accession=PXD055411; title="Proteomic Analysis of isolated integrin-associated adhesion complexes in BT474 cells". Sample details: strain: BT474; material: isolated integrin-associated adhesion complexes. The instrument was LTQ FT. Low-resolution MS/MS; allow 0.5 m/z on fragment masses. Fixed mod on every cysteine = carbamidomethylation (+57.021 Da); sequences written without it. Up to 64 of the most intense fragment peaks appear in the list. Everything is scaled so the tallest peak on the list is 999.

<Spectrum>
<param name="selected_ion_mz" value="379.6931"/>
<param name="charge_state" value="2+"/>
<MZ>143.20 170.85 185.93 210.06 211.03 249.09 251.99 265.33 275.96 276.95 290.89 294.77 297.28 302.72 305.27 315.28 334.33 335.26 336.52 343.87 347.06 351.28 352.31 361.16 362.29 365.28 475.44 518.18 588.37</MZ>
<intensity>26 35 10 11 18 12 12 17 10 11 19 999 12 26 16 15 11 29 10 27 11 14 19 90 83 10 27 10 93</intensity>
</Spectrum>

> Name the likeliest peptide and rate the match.
GLP(ox)GDAGR
Match confidence: secure

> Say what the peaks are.
588.37	y(6)
294.77	y(6)++
170.85	b(2)
143.20	a(2)

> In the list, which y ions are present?
y6.

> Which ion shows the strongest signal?
The ion y(6)++ accounts for m/z 294.77: the last 6 residues (PGDAGR), charge 2+.

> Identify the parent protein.
Collagen alpha-2(IV) chain (COL4A2, P08572), residues 720 to 727.